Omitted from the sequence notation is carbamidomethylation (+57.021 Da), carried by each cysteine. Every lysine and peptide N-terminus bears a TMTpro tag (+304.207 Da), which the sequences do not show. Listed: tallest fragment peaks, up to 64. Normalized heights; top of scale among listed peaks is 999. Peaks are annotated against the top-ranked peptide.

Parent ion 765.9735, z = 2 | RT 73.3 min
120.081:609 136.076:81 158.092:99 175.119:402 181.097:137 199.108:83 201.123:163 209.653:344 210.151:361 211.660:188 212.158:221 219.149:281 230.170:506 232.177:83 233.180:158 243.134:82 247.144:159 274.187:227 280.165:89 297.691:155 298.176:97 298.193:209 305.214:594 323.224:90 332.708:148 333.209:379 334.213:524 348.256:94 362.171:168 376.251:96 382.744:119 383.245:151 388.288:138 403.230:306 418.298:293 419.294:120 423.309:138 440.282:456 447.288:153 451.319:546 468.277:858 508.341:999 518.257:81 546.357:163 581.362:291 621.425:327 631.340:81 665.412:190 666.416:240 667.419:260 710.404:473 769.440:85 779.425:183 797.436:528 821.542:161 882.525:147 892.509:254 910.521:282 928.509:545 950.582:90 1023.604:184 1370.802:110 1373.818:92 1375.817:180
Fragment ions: 451.32 [y1 +K], 508.34 [y2 +G], 621.43 [y3 +I], 821.54 [y5 +SL], 950.58 [y6 +E], 468.28 [b1 +Y], 581.36 [b2 +L], 710.40 [b3 +E], 797.44 [b4 +S], 910.52 [b5 +L], 1023.60 [b6 +I], 779.43 [b4-H2O], 892.51 [b5-H2O], 440.28 [a1], 769.44 [a4], 882.53 [a5], 136.08 [immonium Y], 305.21 [whole tag]
Call: YLESLIGK (confidence 50%); or YLESLLGK (confidence 50%)
Mass alone cannot separate the I and L versions.
Measured neutral mass: 1529.932 Da

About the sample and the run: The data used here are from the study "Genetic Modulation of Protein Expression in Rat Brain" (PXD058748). The sample was taken from Rattus norvegicus. Sample conditions: material: whole brain. Peptides were generated by digestion with trypsin. Which instrument and fragmentation? Orbitrap Fusion and HCD.